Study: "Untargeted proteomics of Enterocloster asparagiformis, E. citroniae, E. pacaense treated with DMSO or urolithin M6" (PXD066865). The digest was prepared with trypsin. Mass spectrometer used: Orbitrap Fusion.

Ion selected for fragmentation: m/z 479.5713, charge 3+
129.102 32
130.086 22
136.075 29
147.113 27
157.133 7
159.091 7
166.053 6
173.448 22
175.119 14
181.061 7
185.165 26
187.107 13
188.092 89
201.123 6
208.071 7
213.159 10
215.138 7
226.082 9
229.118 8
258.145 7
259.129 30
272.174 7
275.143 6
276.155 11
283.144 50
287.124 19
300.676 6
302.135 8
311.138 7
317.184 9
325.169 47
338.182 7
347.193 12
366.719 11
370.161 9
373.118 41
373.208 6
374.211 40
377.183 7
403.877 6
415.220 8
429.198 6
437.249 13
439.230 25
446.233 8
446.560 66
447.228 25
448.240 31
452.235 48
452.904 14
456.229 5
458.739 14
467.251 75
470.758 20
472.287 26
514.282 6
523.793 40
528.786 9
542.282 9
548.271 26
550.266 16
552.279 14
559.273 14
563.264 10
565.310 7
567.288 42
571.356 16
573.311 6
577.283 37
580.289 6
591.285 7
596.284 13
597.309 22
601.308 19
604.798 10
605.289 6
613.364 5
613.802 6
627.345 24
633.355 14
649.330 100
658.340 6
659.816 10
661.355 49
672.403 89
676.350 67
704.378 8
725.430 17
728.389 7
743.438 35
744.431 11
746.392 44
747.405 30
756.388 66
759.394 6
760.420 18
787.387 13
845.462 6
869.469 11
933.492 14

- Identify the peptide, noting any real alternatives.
  ENM(ox)LWFRAPEK, 0.99

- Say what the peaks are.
  y7 2+ at 467.251, b3-H2O at 373.118, y8 2+ at 523.793, y6 2+ at 374.211, y1-H2O at 129.102, y2-NH3 at 259.129, y1 at 147.113, y1-NH3 at 130.086, y9 2+ at 597.309, y7-NH3 2+ at 458.739, y7 at 933.492, y3 2+ at 187.107, y2 at 276.155, b2-H2O at 226.082, y9-CH4SO 2+ at 565.310, Imm-W at 159.091, y2-H2O at 258.145, y3 at 373.208, y5 2+ at 300.676